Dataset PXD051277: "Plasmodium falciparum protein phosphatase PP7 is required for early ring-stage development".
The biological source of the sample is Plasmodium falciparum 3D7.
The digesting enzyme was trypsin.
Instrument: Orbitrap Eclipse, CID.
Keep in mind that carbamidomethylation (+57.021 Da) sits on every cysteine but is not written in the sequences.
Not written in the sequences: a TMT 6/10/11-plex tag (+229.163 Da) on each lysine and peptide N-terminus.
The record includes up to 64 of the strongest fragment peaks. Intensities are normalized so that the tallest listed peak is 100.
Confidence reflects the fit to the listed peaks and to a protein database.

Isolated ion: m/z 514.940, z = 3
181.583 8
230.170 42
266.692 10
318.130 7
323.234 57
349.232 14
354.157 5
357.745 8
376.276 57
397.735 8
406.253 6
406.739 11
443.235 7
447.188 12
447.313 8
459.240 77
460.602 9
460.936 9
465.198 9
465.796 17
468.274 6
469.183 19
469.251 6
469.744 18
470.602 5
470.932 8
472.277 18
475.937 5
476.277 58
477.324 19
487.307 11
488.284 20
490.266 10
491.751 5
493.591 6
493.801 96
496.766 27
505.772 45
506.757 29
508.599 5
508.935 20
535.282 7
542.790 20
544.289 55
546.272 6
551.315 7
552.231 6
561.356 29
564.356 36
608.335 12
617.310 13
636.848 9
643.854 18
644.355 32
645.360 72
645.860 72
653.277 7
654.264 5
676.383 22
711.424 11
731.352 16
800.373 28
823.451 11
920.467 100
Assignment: NDSANS[Phospho]LRK
Estimated probability: 99%
Mods: phosphorylation on S6
Intensity explained: 33%
Source protein: Uncharacterized protein (PF3D7_0715200, Q8IBU8)
Location: 1808-1816
Taxon: Plasmodium falciparum
Measured neutral mass: 1541.798 Da
Order not fixed by the main ion series: N1-D2
Peak assignments: [(230.17, "tag ion"), (266.69, "y2(2+)"), (323.23, "y3(2+)"), (357.75, "y4-98(2+)"), (376.28, "y1"), (459.24, "b2"), (490.27, "y6-18(2+)"), (493.80, "y7-98(2+)"), (508.94, "parent-18(3+)"), (535.28, "b8-98(2+)"), (542.79, "y7(2+)"), (546.27, "b3"), (551.32, "y8-98(2+)"), (617.31, "b4"), (731.35, "b5"), (800.37, "b6-98")]